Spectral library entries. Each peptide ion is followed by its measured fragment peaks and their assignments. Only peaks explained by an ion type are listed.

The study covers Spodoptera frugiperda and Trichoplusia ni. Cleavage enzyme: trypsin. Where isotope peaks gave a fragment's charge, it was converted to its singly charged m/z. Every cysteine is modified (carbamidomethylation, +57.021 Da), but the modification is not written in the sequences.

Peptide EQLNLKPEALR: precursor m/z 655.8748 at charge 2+
158.0922	3	y1-NH3
175.1190	26	y1
200.1394	6	int LN-CO
228.1343	21	int LN
230.1137	3	a2
240.0979	33	b2-H2O
241.0815	8	b2-NH3
242.1863	5	int LK
258.1087	36	b2
288.2030	3	y2
298.1399	5	int PEA
341.2169	4	int LNL
353.1826	12	b3-H2O
359.2400	14	y3
371.1931	5	b3
411.2229	2	int PEAL
467.2206	8	b4-H2O
485.2374	3	b4
488.2840	3	y4
568.3100	6	y5-NH3
580.3096	4	b5-H2O
585.3356	100	y5
713.4307	40	y6
826.5151	23	y7
923.5337	13	y8-NH3
940.5572	45	y8
1053.6415	36	y9
1164.6791	6	y10-NH3
Confidence: 0.99

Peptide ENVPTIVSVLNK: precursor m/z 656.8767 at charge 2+
129.1023	60	y1-H2O
130.0863	37	y1-NH3
147.1127	61	y1
216.0976	12	a2
226.0821	61	b2-H2O
244.0927	100	b2
261.1558	19	y2
294.1819	16	int PTI-H2O
312.1909	15	int PTI
343.1597	8	b3
374.2395	14	y3
411.2611	13	int VPTI
473.3089	7	y4
498.2935	8	int PTIVS
560.3394	26	y5
659.4086	21	y6
772.4944	12	y7
970.5918	56	y9
Confidence: 0.99

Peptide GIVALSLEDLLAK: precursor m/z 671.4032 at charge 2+
129.1024	17	y1-H2O
130.0863	10	y1-NH3
143.1180	100	a2
147.1128	21	y1
157.1335	11	int AL-CO
171.1129	97	b2
185.1287	10	int AL
200.1393	6	y2-H2O
201.1234	19	y2-NH3
218.1500	24	y2
227.1753	5	int LL
229.1182	8	int DL
243.1342	4	int LE
245.0751	6	int ED
270.1812	94	b3
272.1588	4	int ALS
284.1969	7	int IVA
313.2230	10	y3-H2O
331.2339	26	y3
341.2177	40	b4
358.1611	20	int LED
413.2389	4	int DLLA
426.3070	7	y4-H2O
443.2514	7	int LSLE
444.3176	21	y4
445.1925	17	int SLED
471.2459	9	int LEDL
559.3494	14	y5
688.3888	19	y6
801.4711	22	y7
888.5028	68	y8
1001.5883	34	y9
1072.6251	33	y10
1171.6927	7	y11
Confidence: 0.99

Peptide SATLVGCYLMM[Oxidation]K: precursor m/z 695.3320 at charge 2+
129.1024	62	y1-H2O
130.0864	30	y1-NH3
131.0816	37	a2
133.0434	12	C(cam) immonium
136.0758	45	Y immonium
147.1128	47	y1
159.0767	45	b2
230.1500	12	y2-CH4SO
242.1135	100	b3-H2O
260.1239	90	b3
294.1484	46	y2
355.1977	54	b4-H2O
361.1902	27	y3-CH4SO
373.2104	15	b4
381.1224	31	int GCY
425.1886	33	y3
494.2076	18	int GCYL
854.3880	75	y7-CH4SO
918.3880	46	y7
953.4558	52	y8-CH4SO
1017.4516	24	y8
1066.5371	11	y9-CH4SO
Confidence: 0.95
Next best: SATLVGCYLM[Oxidation]MK (prob. 0.05)